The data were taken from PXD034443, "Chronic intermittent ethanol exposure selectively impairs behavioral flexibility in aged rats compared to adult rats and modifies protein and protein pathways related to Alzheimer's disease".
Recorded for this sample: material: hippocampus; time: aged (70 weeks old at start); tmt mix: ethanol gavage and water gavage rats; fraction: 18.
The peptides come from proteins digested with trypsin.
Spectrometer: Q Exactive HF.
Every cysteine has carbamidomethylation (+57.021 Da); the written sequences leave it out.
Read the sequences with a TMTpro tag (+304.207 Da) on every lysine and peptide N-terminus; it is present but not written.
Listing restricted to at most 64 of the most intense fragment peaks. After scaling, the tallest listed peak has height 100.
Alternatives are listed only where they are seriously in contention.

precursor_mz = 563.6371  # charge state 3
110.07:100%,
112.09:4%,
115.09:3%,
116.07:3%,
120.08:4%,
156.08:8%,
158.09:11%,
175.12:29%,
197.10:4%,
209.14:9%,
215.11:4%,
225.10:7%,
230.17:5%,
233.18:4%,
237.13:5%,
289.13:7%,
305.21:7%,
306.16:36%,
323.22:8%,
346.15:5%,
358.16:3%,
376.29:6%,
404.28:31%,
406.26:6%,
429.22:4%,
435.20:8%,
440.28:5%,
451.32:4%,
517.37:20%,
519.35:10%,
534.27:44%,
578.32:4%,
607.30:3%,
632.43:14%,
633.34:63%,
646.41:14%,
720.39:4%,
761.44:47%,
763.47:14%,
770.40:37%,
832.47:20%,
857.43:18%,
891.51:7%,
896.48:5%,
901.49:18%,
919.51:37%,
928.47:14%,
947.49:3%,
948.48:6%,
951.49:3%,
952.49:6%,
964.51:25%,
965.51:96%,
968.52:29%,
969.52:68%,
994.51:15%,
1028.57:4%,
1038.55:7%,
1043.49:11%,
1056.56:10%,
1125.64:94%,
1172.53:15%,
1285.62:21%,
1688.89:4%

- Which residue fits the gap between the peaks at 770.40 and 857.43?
  Subtraction gives 87.03, which matches the residue mass of serine (S) (87.03).

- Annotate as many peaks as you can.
  imm. H: 110.07
imm. R-NH3: 112.09
y1-NH3: 158.09
y1: 175.12
SH-CO internal: 197.10
HV-CO internal: 209.14
SH internal: 225.10
HV internal: 237.13
y2-NH3: 289.13
whole tag: 305.21
y2: 306.16
LED internal: 358.16
a1: 376.29
b1: 404.28
y7++: 429.22
y3: 435.20
b2: 517.37
y4: 534.27
b8++: 578.32
y5: 633.34
b3: 646.41
b4: 761.44
y6: 770.40
b5: 832.47
y7: 857.43
a6: 891.51
b6-H2O: 901.49
b6: 919.51
y8: 928.47
a7: 1028.57
b7-H2O: 1038.55
y9: 1043.49
b7: 1056.56
y10: 1172.53
y11: 1285.62
p: 1688.89

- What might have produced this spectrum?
  VLEDASHVVEMR (99%)

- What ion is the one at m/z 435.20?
  m/z 435.20 is y3: the last 3 residues (EMR), charge 1+.

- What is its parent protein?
  Spectrin repeat containing nuclear envelope protein 1 (Syne1, A0ABK0LEP2), residues 2089 to 2100.